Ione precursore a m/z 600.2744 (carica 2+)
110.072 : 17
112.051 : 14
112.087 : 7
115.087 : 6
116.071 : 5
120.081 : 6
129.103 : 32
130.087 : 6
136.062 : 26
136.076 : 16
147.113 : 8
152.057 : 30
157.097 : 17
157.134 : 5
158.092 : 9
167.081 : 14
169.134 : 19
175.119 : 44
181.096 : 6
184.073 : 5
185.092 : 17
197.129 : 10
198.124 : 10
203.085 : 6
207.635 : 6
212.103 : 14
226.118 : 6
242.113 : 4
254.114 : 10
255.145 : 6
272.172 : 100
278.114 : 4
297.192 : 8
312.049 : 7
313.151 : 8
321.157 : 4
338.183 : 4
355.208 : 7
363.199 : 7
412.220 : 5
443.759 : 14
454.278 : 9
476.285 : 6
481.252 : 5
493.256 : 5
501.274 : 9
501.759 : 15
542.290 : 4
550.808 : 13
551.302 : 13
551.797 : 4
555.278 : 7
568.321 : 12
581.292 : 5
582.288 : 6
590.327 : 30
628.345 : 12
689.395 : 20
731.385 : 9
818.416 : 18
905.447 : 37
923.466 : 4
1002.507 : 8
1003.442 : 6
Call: VPSSYNVT[+79.9663]PR
Certainty: 0.99
PTMs: phosphorylation on T8
Molecular formula: C49H79N14O19P
Monoisotopic mass: 1198.5384 Da
Precursor mass error: -3.4 ppm
Explained intensity: 47%
Bond coverage: 3 of 9
Neutral mass: 1198.534 Da
Order not fixed by the main ion series: V1-P2, S3-T8
Identified fragments:
175.119	y1+
272.172	y2+
1003.442	y8+
197.129	b2+
158.092	y1-NH3+
255.145	y2-NH3+
355.208	y3-H3PO4+
454.278	y4-H3PO4+
568.321	y5-H3PO4+
731.385	y6-H3PO4+
818.416	y7-H3PO4+
905.447	y8-H3PO4+
1002.507	y9-H3PO4+
501.759	y9-H3PO4++
169.134	a2+
157.097	internal PS-CO
167.081	internal PS-H2O
185.092	internal PS
278.114	internal YN
112.087	immonium R-NH3
136.076	immonium Y

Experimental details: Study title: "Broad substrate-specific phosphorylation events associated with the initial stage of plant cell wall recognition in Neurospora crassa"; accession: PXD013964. Species: Neurospora crassa. Recorded for this sample: strain: FGSC 2489; genotype: wild type; medium: Vogel's salts, pre-grown on 2% sucrose; treatment: glucomannodextrins; dose: 2 mM; time: 2 minute; extract: IMAC phosphopeptide enrichment. Protease: trypsin. The instrument was Q Exactive.